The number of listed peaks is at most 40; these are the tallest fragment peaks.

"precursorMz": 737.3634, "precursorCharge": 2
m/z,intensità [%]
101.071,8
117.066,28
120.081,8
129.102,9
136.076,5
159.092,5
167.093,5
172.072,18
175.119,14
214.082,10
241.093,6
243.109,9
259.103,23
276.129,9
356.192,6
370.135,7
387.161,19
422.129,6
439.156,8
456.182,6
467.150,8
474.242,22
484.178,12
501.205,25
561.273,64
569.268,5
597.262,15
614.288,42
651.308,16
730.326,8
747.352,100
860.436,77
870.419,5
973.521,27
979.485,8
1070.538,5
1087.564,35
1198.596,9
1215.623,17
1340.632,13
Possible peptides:
1. (cam)-SNQNLLWSGNQR | more likely than not, 65%
2. something unlisted | less likely, 35%
Precursor neutral mass: 1472.712 Da
Annotated peaks:
175.119 → y(1)
474.242 → y(4)
561.273 → y(5)
747.352 → y(6)
860.436 → y(7)
973.521 → y(8)
1087.564 → y(9)
1215.623 → y(10)
259.103 → b(2)
387.161 → b(3)
501.205 → b(4)
614.288 → b(5)
730.326 → y(6)-NH3
1070.538 → y(9)-NH3
1198.596 → y(10)-NH3
241.093 → b(2)-H2O
370.135 → b(3)-NH3
484.178 → b(4)-NH3
597.262 → b(5)-NH3
117.066 → a(1)
172.072 → GN internal
243.109 → NQ internal
356.192 → QNL internal
101.071 → imm Q
159.092 → imm W

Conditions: The sample: organism: Mus musculus infected with Toxoplasma gondii; material: serum; treatment: infection with T. gondii RH tachyzoites; time: 60 h post-infection; extract: immunoprecipitation with anti-ESA mouse serum, SDS-PAGE. Digest: trypsin. Spectra were acquired on Q Exactive HF.